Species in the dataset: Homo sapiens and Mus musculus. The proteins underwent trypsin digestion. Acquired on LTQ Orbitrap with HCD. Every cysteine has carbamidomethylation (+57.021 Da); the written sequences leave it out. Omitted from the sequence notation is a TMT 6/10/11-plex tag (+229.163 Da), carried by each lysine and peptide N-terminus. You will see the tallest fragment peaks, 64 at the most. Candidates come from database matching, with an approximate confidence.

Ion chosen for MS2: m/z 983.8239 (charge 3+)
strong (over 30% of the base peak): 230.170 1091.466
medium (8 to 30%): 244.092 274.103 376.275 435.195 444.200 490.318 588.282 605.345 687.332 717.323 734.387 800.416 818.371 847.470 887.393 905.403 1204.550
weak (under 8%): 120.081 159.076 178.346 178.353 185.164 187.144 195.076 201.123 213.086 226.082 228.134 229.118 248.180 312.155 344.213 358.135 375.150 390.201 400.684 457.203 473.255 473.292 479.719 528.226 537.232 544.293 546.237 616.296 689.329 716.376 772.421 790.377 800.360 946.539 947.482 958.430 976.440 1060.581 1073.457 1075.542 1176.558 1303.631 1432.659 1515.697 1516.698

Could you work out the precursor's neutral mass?
M = (m/z − 1.00728) × 3 = 2948.450 Da.

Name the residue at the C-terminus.
That is lysine (K).

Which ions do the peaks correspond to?
376.275	y(1)
490.318	y(2)
605.345	y(3)
734.387	y(4)
847.470	y(5)
946.539	y(6)
1060.581	y(7)
344.213	b(1)
473.255	b(2)
588.282	b(3)
717.323	b(4)
818.371	b(5)
905.403	b(6)
976.440	b(7)
1091.466	b(8)
1204.550	b(9)
1432.659	b(11)
473.292	y(2)-NH3
716.376	y(4)-H2O
800.360	b(5)-H2O
887.393	b(6)-H2O
958.430	b(7)-H2O
1073.457	b(8)-H2O
1515.697	b(12)-H2O
689.329	a(4)
790.377	a(5)
1176.558	a(9)
159.076	SA internal
201.123	DL-CO internal
226.082	NE-H2O internal
228.134	IN internal
229.118	DL internal
244.092	NE internal
274.103	SAD internal
358.135	NEN internal
375.150	TSAD internal
457.203	NENV internal
230.170	cleaved tag
1516.698	b(12)-H2O 13C

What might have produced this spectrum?
NEDETSADLVETINENVIEDNK (0.99)

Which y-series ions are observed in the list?
y1, y2, y3, y4, y5, y6 and y7.

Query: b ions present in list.
b1, b2, b3, b4, b5, b6, b7, b8, b9 and b11.

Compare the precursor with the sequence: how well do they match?
Referenced to the computed m/z of 983.8241, the error is -0.2 ppm.